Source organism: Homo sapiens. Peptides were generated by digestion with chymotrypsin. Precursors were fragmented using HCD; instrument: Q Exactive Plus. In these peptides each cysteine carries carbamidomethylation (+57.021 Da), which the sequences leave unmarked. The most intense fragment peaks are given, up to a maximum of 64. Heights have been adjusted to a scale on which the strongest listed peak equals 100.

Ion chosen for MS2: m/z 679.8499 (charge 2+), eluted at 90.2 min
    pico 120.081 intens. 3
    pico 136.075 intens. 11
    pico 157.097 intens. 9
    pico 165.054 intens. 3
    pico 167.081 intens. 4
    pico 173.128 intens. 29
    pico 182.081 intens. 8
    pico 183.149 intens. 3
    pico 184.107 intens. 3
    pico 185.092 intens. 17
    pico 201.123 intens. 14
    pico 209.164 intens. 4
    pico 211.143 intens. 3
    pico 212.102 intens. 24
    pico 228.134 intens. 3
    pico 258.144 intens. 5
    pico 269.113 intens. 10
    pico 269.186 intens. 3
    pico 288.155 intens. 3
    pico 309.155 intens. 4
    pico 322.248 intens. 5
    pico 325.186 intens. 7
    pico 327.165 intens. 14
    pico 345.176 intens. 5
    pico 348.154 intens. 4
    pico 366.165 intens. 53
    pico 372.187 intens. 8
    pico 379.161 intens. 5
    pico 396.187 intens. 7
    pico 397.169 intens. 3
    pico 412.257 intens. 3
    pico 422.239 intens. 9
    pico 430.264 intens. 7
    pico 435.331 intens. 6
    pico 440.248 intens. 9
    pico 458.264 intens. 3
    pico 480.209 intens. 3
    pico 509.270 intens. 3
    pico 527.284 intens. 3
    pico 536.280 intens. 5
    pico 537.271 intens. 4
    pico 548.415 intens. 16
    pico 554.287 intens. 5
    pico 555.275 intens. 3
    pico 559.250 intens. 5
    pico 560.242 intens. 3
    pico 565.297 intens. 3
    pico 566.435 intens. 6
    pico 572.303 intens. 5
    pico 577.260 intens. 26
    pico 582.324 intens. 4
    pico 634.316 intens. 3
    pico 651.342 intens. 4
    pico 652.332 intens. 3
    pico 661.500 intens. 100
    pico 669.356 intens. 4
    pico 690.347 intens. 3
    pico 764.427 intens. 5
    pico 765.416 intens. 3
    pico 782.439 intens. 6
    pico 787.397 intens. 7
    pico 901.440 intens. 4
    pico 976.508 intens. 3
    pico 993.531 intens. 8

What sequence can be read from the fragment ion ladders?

Converting the precursor at m/z 679.8499 (2+) to neutral mass gives 1357.685 Da.

y ions: C-terminus first, starting mass water plus a proton (19.018):
y1 182.081: +163.063 = Y
y2 269.113: +87.032 = S
y3 366.165: +97.052 = P
y4 480.209: +114.044 = N
y5 577.260: +97.051 = P
y6 690.347: +113.087 = L/I
y7 787.397: +97.050 = P
y8 901.440: +114.043 = N
Last y ion to MH+: 457.25 = residues left unassigned

b fragments, read from the N-terminus, starting with one proton (1.007):
b2 201.123: +200.116 = maybe L/I + S, or T + V; order not shown
b3 288.155: +87.032 = S
b4 345.176: +57.021 = G
b5 458.264: +113.088 = L/I
b6 572.303: +114.039 = N
b7 669.356: +97.053 = P
b8 782.439: +113.083 = L/I
b10 993.531: +211.092 = maybe N + P; order not shown
From the last b ion up to MH+ less water: 347.15 = residues left unassigned

Combined: [200.116]SGLNPLPNPSY. These steps give only the mass of each gap. Each L may be isoleucine.

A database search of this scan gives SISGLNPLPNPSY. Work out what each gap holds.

Gap 200.116 -> SI (200.116)
Peptide mass: 1357.688 Da (calculated).

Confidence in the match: confident
Assignments: immonium Y 136.075, int PS-CO 157.097, int PS-H2O 167.081, a(2)+ 173.128, y(1)+ 182.081, int PL-CO 183.149, int NP-CO 184.107, int PS 185.092, b(2)+ 201.123, int PL 211.143, int NP 212.102, int LN 228.134, int ISG 258.144, y(2)+ 269.113, b(3)+ 288.155, int PNP 309.155, int LNP 325.186, b(4)-H2O+ 327.165, b(4)+ 345.176, y(3)-H2O+ 348.154, y(3)+ 366.165, int SGLN 372.187, int PNPS 396.187, int NPLP 422.239, a(5)+ 430.264, b(5)-H2O+ 440.248, b(5)+ 458.264, y(4)+ 480.209, b(6)-H2O+ 554.287, b(6)-NH3+ 555.275, y(5)-H2O+ 559.250, b(6)+ 572.303, y(5)+ 577.260, b(7)-H2O+ 651.342, b(7)-NH3+ 652.332, b(7)+ 669.356, y(6)+ 690.347, b(8)-H2O+ 764.427, b(8)-NH3+ 765.416, b(8)+ 782.439, y(7)+ 787.397, y(8)+ 901.440, b(10)-NH3+ 976.508, b(10)+ 993.531